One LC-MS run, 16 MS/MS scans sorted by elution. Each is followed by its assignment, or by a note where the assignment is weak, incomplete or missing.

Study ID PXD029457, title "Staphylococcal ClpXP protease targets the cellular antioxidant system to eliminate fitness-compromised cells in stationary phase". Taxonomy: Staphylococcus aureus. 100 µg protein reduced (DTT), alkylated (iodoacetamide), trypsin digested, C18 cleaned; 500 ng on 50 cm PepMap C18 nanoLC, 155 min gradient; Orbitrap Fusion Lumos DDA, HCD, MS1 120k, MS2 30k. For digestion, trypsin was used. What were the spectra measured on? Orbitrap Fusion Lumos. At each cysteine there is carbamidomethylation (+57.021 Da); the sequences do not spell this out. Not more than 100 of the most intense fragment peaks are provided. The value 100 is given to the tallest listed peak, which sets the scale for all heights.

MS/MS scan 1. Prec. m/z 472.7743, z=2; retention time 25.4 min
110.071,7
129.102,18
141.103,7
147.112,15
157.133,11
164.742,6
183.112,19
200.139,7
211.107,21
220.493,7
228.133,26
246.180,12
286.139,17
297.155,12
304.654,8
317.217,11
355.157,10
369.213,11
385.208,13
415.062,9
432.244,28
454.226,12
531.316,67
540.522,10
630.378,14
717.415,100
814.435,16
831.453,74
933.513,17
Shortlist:
1) LNSVVDAVK (0.99)
Mods: none
Bonds covered: 8 of 8
Fragment annotation: y7 (717.415), y8 (831.453), y5 (531.316), y4 (432.244), b2 (228.133), b2-NH3 (211.107), y1-H2O (129.102), int(VDA) (286.139), y8-NH3 (814.435), y1 (147.112), y6 (630.378), int(VVDA) (385.208), y2 (246.180), b3-H2O (297.155), y3 (317.217), a2 (200.139)

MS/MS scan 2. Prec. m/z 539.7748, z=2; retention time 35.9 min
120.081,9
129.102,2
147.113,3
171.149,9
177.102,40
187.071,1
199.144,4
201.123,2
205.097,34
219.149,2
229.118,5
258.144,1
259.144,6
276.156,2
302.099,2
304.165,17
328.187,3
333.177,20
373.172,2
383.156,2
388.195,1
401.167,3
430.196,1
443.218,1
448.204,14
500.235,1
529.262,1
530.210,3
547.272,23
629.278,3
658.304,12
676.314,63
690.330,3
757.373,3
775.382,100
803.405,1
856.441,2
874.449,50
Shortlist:
1) GFVVEVDGEK (0.99)
Mods: none
Bonds covered: 8 of 9
Fragment annotation: y7 (775.382), y6 (676.314), y8 (874.449), a2 (177.102), b2 (205.097), y5 (547.272), y3 (333.177), b3 (304.165), y4 (448.204), y6-H2O (658.304), imm(F) (120.081), int(VV-CO) (171.149), int(VE) (229.118), int(VV) (199.144), int(EVDG) (401.167), int(VVE) (328.187), y1 (147.113), y7-H2O (757.373), int(DGE) (302.099), y1-H2O (129.102), int(VE-CO) (201.123), y8-H2O (856.441), y2 (276.156), y2-H2O (258.144), y5-H2O (529.262), int(GE) (187.071), y4-H2O (430.196), y7^2 (388.195)

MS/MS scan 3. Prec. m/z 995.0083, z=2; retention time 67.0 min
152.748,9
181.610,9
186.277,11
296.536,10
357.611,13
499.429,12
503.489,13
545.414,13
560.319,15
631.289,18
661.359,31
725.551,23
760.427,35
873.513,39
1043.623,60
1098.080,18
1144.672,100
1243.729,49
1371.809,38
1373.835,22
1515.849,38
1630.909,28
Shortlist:
1) NPM(+15.99)DGSQVTGIIVTGTINR (0.99)
Mods: oxidation on M3
Bonds covered: 9 of 18
Fragment annotation: y11 (1144.672), y10 (1043.623), y12 (1243.729), y8 (873.513), y15 (1515.849), y13 (1371.809), y7 (760.427), y6 (661.359), y5 (560.319)

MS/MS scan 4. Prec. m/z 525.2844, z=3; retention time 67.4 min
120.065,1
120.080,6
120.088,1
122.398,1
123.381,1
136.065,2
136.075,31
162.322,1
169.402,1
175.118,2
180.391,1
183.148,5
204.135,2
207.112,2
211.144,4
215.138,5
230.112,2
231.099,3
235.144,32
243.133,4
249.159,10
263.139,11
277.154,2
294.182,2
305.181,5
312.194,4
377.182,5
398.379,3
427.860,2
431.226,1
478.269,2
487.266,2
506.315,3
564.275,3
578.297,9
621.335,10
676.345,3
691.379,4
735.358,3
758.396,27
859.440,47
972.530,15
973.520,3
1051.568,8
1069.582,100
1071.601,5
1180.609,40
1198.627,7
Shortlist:
1) VYIEPLTHDFIAR (0.99)
Mods: none
Bonds covered: 9 of 12
Fragment annotation: y9 (1069.582), y7 (859.440), y10-H2O (1180.609), a2 (235.144), imm(Y) (136.075), y6 (758.396), y8 (972.530), b2 (263.139), y5 (621.335), int(YI-CO) (249.159), y9-H2O (1051.568), y10 (1198.627), imm(F) (120.080), int(LT) (215.138), int(PL-CO) (183.148), int(PL) (211.144), int(IE) (243.133), int(PLT) (312.194), y4 (506.315), int(PLTHD) (564.275), int(YI) (277.154), y1 (175.118), int(PLT-H2O) (294.182)

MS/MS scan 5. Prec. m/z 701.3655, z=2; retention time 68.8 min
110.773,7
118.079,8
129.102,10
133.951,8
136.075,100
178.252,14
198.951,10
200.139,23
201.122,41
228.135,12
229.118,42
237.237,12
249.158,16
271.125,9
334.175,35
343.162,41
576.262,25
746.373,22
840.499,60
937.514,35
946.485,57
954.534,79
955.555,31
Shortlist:
1) DINISIAVADENK (0.90)
Mods: none
Bonds covered: 5 of 12
Fragment annotation: y9 (946.485), b2 (229.118), b3 (343.162), a2 (201.122), y5 (576.262), y7 (746.373), y1-H2O (129.102)

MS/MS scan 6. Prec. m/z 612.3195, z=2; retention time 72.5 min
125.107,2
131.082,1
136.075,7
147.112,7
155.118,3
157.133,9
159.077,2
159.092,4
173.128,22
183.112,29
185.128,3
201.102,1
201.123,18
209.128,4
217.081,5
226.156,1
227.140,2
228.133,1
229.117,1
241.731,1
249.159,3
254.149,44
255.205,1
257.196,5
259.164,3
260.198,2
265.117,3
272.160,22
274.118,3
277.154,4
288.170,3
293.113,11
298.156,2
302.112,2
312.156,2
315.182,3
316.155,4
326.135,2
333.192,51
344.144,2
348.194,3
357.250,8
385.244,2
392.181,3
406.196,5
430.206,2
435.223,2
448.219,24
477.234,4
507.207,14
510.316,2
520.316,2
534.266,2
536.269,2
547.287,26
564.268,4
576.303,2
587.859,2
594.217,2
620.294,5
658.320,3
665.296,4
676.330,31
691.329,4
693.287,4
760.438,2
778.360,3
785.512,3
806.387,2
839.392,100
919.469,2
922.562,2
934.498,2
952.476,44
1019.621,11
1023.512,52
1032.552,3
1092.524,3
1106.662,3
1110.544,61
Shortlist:
1) LSALYEVDWK (0.99)
Mods: none
Bonds covered: 9 of 9
Fragment annotation: y6 (839.392), y9 (1110.544), y8 (1023.512), y2 (333.192), b3-H2O (254.149), y7 (952.476), y5 (676.330), b2-H2O (183.112), y4 (547.287), y3 (448.219), b3 (272.160), a2 (173.128), b2 (201.123), int(YEVD) (507.207), int(YE) (293.113), int(AL-CO) (157.133), a4 (357.250), imm(Y) (136.075), y1 (147.112), int(LYE) (406.196), int(LY) (277.154), imm(W) (159.092), int(ALYE) (477.234), y5-H2O (658.320), int(YEV) (392.181), y9-H2O (1092.524), int(LY-CO) (249.159), int(AL) (185.128), y2-H2O (315.182), int(YE-CO) (265.117), int(ALY) (348.194), int(DW-CO) (274.118), b4 (385.244), int(EVD) (344.144), int(SA) (159.077), int(DW) (302.112), int(SALY) (435.223), int(EVD-H2O) (326.135), y3-H2O (430.206), int(SA-CO) (131.082), int(EV) (229.117)

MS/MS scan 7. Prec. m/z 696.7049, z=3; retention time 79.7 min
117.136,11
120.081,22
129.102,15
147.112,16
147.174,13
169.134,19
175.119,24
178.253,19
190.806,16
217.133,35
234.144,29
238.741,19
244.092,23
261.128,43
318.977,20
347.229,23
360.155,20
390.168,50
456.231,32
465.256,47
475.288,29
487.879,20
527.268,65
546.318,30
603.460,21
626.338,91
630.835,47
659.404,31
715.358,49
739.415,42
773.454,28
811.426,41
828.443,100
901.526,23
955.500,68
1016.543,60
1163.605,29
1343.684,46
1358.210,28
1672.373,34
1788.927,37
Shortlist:
1) KNEIETLPFDQNLAQLSK (0.99)
Mods: none
Bonds covered: 12 of 17
Fragment annotation: b7 (828.443), y9 (1016.543), b6 (715.358), y11^2 (630.835), b7-NH3 (811.426), y6 (659.404), y5 (546.318), y4 (475.288), y2 (234.144), y10 (1163.605), y7 (773.454), y3 (347.229), y8 (901.526), imm(F) (120.081), int(PFD) (360.155), y1 (147.112), y1-H2O (129.102)

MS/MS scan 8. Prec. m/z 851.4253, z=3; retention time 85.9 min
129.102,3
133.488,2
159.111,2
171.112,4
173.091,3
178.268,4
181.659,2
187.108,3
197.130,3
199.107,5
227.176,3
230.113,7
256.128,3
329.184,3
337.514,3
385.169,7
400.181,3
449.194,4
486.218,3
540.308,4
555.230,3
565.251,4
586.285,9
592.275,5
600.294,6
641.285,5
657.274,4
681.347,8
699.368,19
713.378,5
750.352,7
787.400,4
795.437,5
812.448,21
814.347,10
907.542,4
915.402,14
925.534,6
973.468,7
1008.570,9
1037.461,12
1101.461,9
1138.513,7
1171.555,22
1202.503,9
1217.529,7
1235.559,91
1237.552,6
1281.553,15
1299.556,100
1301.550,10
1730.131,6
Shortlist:
1) VSNGDLIIITAGVPTGETGTTNM(+15.99)M(+15.99)K (0.90)
Mods: oxidation on M23 and oxidation on M24
Bonds covered: 11 of 24
Fragment annotation: y12 (1299.556), y12-CH4SO (1235.559), b8 (812.448), b7 (699.368), y12-H2O (1281.553), y8 (915.402), y10-CH4SO (1037.461), y7 (814.347), y10 (1101.461), b10-H2O (1008.570), b6 (586.285), y11 (1202.503), b7-H2O (681.347), y7-CH4SO (750.352), y11-CH4SO (1138.513), int(TAG) (230.113), b9 (925.534), y5-CH4SO (592.275), int(PT) (199.107), b8-NH3 (795.437), y12-H2O^2 (641.285), b9-H2O (907.542), y8-H2O^2 (449.194), int(PT-CO) (171.112), int(LI) (227.176), int(PTGET) (486.218), int(TA) (173.091), int(NGDL) (400.181), y4 (555.230), int(TAGV) (329.184), int(VP) (197.130), int(PTG) (256.128), b2 (187.108), y1-H2O (129.102), a2 (159.111)

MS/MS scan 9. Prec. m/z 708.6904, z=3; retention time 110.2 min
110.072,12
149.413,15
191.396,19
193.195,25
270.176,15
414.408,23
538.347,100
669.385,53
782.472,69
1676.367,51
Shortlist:
1) (-17.03)-QGAIFHSSSDTEVIMHLIR (0.60)
2) anything else (0.40)
Fragment annotation: y4 (538.347), y6 (782.472), y5 (669.385), imm(H) (110.072)

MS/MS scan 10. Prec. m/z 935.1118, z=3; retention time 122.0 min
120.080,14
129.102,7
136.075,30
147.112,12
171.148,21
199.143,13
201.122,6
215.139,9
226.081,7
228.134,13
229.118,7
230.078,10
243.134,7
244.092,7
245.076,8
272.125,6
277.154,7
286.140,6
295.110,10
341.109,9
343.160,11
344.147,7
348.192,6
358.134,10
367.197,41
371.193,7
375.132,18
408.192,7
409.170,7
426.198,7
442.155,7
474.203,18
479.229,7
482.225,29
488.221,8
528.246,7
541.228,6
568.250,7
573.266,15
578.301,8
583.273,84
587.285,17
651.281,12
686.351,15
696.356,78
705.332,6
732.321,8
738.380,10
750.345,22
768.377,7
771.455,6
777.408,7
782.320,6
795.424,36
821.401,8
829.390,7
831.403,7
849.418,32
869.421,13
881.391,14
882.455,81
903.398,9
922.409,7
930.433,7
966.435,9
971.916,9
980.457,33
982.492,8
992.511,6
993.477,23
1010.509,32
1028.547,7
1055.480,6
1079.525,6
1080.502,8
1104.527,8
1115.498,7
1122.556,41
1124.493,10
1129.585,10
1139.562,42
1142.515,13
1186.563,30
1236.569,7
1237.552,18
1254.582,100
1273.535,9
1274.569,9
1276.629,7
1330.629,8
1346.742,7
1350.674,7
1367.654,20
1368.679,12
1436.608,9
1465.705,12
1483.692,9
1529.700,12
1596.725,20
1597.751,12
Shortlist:
1) VVGDMALYMVQNDLDEQSVITDGYK (0.99)
Mods: none
Bonds covered: 20 of 24
Fragment annotation: y11 (1254.582), y5 (583.273), y8 (882.455), y6 (696.356), y10 (1139.562), y3 (367.197), y7 (795.424), b9 (980.457), y9 (1010.509), b8 (849.418), imm(Y) (136.075), y4 (482.225), y9-NH3 (993.477), a2 (171.148), y12 (1367.654), y14 (1596.725), int(GDMA) (375.132), y11-NH3 (1237.552), b7 (686.351), b6 (573.266), b2 (199.143), int(VQ) (228.134), y1 (147.112), int(NDL) (343.160), int(QND) (358.134), int(YM) (295.110), int(ND) (230.078), int(IT) (215.139), y22^2 (1274.569), int(DE) (245.076), int(DLD) (344.147), int(LYM) (408.192), y11-H2O (1236.569), y1-H2O (129.102), y7-H2O (777.408), b4 (371.193), b8-H2O (831.403), int(DL) (229.118), int(LY) (277.154), int(MALY) (479.229), int(DL-CO) (201.122), b10 (1079.525), y9-H2O (992.511), int(ALY) (348.192), int(VGD) (272.125)

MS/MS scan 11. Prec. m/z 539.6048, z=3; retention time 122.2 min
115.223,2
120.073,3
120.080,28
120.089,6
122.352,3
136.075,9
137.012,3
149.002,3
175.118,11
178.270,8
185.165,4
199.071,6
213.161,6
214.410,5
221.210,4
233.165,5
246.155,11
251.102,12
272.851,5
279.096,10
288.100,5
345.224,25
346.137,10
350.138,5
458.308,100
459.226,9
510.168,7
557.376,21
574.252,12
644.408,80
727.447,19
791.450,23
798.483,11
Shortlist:
1) ESFLDYAM(+15.99)SVIVAR (0.99)
Mods: oxidation on M8
Bonds covered: 7 of 13
Fragment annotation: y4 (458.308), y6 (644.408), imm(F) (120.080), y3 (345.224), y7 (791.450), y5 (557.376), y7-CH4SO (727.447), b5-H2O (574.252), int(DY-CO) (251.102), y1 (175.118), y8-CH4SO (798.483), y2 (246.155), b3-H2O (346.137), int(DY) (279.096), b4-H2O (459.226), imm(Y) (136.075), int(VI) (213.161), b2-H2O (199.071), int(VI-CO) (185.165)

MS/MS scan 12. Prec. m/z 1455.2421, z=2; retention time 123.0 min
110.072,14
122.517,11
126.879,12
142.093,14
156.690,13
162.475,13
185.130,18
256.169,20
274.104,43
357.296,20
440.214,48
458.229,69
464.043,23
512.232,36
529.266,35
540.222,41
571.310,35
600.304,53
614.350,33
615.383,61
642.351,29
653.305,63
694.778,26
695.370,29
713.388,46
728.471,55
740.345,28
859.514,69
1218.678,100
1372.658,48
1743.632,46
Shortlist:
1) TGDIAIAAITSCTNTSNPYVMLGAGLVAK (0.90)
Mods: only the fixed ones
Bonds covered: 9 of 28
Fragment annotation: y12 (1218.678), b5 (458.229), y9 (859.514), y7 (615.383), y8 (728.471), b14-NH3 (1372.658), b5-H2O (440.214), b8 (713.388), b3 (274.104), b6 (571.310), a7 (614.350), b8-H2O (695.370), b7 (642.351), int(AIA) (256.169), int(IA) (185.130)

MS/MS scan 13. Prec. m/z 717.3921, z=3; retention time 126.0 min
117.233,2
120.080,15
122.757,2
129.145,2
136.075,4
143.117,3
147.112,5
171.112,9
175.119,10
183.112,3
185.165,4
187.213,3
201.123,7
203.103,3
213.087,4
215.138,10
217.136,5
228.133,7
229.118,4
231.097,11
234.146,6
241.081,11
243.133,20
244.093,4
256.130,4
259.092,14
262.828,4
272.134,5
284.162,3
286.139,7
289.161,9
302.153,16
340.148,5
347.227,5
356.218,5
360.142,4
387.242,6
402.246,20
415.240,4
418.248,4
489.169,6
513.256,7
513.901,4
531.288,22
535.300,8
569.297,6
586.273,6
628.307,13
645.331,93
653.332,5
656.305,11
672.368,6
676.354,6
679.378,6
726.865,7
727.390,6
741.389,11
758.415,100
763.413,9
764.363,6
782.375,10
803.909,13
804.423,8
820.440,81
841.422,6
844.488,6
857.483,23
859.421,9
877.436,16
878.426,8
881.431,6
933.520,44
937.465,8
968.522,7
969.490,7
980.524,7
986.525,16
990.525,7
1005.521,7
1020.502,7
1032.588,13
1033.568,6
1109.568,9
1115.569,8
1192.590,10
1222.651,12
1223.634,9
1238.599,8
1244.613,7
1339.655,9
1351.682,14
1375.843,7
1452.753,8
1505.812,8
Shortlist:
1) IELFTTDGLQVIGDISTISK (0.99)
Mods: none
Bonds covered: 12 of 19
Fragment annotation: y8 (820.440), y9 (933.520), b2 (243.133), b8 (877.436), imm(F) (120.080), y10 (1032.588), a2 (215.138), b8-H2O (859.421), y7 (763.413), y5 (535.300), b9 (990.525), int(DGL) (286.139), y2 (234.146), b3 (356.218), y3 (347.227), y1 (147.112)
Looks chimeric with: IGMISEIVHLEETATEEEVLNELNR (4+, m/z 717.86): b2 (171.112), y1 (175.119), y2 (289.161), b3 (302.153), y3 (402.246), y4 (531.288), y5 (645.331), y6 (758.415), y7 (857.483), b9 (980.524), y8 (986.525), y9 (1115.569), b11 (1222.651), y10 (1244.613), b12 (1351.682)

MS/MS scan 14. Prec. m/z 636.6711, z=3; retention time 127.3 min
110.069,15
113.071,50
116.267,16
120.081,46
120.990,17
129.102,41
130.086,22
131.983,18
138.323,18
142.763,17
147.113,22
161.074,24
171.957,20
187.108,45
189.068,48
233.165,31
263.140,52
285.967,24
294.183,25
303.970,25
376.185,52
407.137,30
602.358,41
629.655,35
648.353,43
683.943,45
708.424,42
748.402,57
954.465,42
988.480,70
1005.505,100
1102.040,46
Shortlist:
1) GMLFLDLIQEGNM(+15.99)GLIK (0.90)
Mods: oxidation on M13
Bonds covered: 4 of 16
Fragment annotation: y9 (1005.505), y9-NH3 (988.480), y7 (748.402), int(FLD) (376.185), b2 (189.068), imm(F) (120.081), y1-H2O (129.102), a2 (161.074), y1-NH3 (130.086), y1 (147.113)

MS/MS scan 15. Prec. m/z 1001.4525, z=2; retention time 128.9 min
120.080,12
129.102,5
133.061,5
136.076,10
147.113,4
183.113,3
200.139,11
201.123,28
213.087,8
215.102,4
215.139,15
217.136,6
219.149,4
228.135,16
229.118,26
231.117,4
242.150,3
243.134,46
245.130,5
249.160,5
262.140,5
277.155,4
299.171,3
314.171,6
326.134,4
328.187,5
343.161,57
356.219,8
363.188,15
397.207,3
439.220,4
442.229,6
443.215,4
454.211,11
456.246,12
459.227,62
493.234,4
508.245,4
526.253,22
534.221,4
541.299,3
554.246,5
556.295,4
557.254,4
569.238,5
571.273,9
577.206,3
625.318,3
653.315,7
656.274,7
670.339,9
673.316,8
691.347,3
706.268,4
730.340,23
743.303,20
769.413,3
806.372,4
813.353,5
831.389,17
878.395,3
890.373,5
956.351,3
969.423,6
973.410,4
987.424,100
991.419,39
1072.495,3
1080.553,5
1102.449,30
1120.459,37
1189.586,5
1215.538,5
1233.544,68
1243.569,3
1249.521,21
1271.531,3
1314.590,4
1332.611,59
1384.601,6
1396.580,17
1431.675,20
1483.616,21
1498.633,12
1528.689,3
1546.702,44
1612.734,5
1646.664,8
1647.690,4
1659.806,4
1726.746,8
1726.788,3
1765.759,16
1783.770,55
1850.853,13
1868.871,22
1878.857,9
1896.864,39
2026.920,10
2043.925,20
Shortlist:
1) IEIYSFFDPFSSDCFK (0.99)
Mods: only the fixed ones
Bonds covered: 13 of 15
Fragment annotation: y8 (987.424), b2 (243.134), y9 (1102.449), y12 (1483.616), y10 (1249.521), y6 (743.303), y11 (1396.580), a2 (215.139), imm(F) (120.080), y3 (454.211), imm(Y) (136.076), b3 (356.219), y5 (656.274), y8-H2O (969.423), y4 (569.238), y1-H2O (129.102), y7 (890.373), int(PFSSD) (534.221), y1 (147.113), y2-NH3 (277.155)

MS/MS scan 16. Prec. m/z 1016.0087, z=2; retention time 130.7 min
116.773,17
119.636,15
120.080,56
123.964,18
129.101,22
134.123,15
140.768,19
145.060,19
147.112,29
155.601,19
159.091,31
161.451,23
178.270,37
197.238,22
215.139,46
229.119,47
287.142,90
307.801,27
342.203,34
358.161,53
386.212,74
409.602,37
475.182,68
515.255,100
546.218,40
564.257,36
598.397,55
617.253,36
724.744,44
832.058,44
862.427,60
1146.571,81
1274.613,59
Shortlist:
1) (+42.01)-MIVEEIQGNIANLSNSEK (0.90)
Mods: acetylation on the N-terminus
Bonds covered: 8 of 17
Fragment annotation: b4 (515.255), b2 (287.142), y11 (1146.571), b3 (386.212), y8 (862.427), y12 (1274.613), int(VEE) (358.161), y5 (564.257), int(IVE) (342.203), y1 (147.112), y1-H2O (129.101)